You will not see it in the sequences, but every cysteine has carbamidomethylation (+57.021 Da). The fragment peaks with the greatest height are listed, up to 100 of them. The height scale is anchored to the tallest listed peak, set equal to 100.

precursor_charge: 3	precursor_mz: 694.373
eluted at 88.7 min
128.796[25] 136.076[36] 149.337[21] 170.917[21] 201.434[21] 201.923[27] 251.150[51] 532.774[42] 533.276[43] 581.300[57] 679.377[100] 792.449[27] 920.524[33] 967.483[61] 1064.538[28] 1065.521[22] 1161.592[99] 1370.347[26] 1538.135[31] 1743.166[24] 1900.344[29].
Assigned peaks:
  967.483 y7
  1064.538 y8 +P
  532.774 y8²⁺
  1161.592 y9 +P
  581.300 y9²⁺
  251.150 b2 +HL
  679.377 b6
  920.524 b8 +IQ
  136.076 Imm-Y
  533.276 y8²⁺+i
Likeliest peptide: HLVLTDIQPPPLCRYMK - fairly high, 90%
Molecular formula: C94H153N25O24S2
Calculated mass: 2080.0962 Da
Protein: LOW QUALITY PROTEIN: baculoviral IAP repeat-containing protein 6-like (LOC113492500, A0A7E5VBV7)
Residues: 1641-1657
Protein's organism: Trichoplusia ni
Precursor neutral mass: 2080.097 Da
Order taken from the database: H1-L2, V3-D6, I7-Q8, P11-K17

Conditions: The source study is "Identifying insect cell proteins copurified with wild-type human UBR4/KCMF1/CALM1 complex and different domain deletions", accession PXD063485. Sample: Trichoplusia ni. The proteins were cleaved with trypsin. Precursors were fragmented using HCD; instrument: Orbitrap Exploris 480.